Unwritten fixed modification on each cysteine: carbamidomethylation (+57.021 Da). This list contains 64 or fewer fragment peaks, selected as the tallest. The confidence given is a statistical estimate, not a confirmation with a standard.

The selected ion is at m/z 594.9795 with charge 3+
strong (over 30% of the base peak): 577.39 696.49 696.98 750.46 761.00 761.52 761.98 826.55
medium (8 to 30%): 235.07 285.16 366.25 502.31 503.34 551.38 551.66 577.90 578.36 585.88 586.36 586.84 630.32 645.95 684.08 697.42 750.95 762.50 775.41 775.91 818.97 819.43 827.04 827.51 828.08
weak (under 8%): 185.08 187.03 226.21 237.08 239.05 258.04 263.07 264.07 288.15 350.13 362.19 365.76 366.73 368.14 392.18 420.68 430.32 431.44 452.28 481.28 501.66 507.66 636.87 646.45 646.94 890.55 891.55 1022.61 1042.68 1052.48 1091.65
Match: MMETHPERVIEIAVK - near certain, 99%
Formula: C77H131N21O23S2
Explained intensity: 33%
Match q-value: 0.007
Organism: Acidithiobacillus caldus
Residues whose order the peaks leave open: P6-E11, I12-V14
What each peak is:
430.32: y4
577.39: y10(2+)
645.95: y11(2+)
696.49: y12(2+)
761.00: y13(2+)
826.55: y14(2+)
551.66: y14(3+)
263.07: b2
392.18: b3
630.32: b5
818.97: b14(2+)
636.87: y11-H2O(2+)
235.07: a2

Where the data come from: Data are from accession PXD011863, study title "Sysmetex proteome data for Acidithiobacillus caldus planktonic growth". This one is from Acidithiobacillus caldus. Proteins were digested with trypsin. Acquisition was done on LTQ Orbitrap Elite. Low-resolution MS/MS; allow 0.5 m/z on fragment masses.